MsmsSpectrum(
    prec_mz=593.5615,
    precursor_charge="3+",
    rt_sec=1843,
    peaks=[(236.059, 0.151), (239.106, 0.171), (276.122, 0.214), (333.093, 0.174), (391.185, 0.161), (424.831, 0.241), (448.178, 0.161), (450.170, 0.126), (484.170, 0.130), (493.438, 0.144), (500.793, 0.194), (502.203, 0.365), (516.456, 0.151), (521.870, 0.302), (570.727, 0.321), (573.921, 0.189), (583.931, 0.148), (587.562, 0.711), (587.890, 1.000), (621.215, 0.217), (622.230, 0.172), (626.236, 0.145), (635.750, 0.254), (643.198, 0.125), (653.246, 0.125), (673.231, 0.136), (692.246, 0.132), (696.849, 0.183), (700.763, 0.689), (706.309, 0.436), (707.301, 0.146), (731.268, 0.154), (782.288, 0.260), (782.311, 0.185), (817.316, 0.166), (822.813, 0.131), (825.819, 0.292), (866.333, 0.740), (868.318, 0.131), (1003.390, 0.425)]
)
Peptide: QSYMEHHC[Carbamidomethyl]NNSTDR
Probability correct: 0.99
Mass error: -15.2 ppm | Bond coverage: 8 of 13
Identified fragments: y(3) (391.185) | b(7)-H2O²⁺ (448.178) | y(8)²⁺ (502.203) | y(12)³⁺ (521.870) | y(9)²⁺ (570.727) | parent-H2O³⁺ (587.562) | parent-NH3³⁺ (587.890) | y(10)-H2O²⁺ (626.236) | y(11)-NH3²⁺ (692.246) | y(11)²⁺ (700.763) | y(6) (706.309) | y(12)²⁺ (782.311) | y(13)-NH3²⁺ (817.316) | y(13)²⁺ (825.819) | y(7) (866.333) | y(8) (1003.390)

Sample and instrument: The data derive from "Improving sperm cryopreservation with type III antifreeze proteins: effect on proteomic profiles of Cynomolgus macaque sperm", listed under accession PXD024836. Recorded for this sample: organism: Macaca fascicularis; material: sperm. The sample was digested using trypsin. These spectra were measured on timsTOF Pro.